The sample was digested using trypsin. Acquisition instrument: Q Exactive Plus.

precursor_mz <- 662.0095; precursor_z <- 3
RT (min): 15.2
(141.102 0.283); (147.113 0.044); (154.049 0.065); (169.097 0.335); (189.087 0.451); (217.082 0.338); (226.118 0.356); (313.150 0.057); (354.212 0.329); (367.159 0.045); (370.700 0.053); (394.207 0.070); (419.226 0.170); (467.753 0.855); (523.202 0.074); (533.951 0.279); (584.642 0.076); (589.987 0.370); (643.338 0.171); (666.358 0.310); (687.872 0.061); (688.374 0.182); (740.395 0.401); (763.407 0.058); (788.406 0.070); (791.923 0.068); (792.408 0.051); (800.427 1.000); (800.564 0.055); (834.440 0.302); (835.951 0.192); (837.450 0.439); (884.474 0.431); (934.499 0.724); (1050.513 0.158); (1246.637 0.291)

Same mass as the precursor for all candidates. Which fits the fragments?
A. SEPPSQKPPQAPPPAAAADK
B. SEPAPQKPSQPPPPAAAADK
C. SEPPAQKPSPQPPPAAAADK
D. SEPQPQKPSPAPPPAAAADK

B (SEPAPQKPSQPPPPAAAADK).

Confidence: 99%
Peak assignments: int PA-CO 141.102; y1 147.113; int PA 169.097; a2 189.087; b2 217.082; int PQ 226.118; int PSQ 313.150; int PQK 354.212; b4-H2O 367.159; y8++ 370.700; int PAPQ 394.207; y9++ 419.226; y10++ 467.753; y18+++ 589.987; y7 643.338; int PQKPSQ 666.358; y14++ 687.872; y8 740.395; y16++ 800.427; y17++ 835.951; y9 837.450; y18++ 884.474; y10 934.499; b10 1050.513; y13 1246.637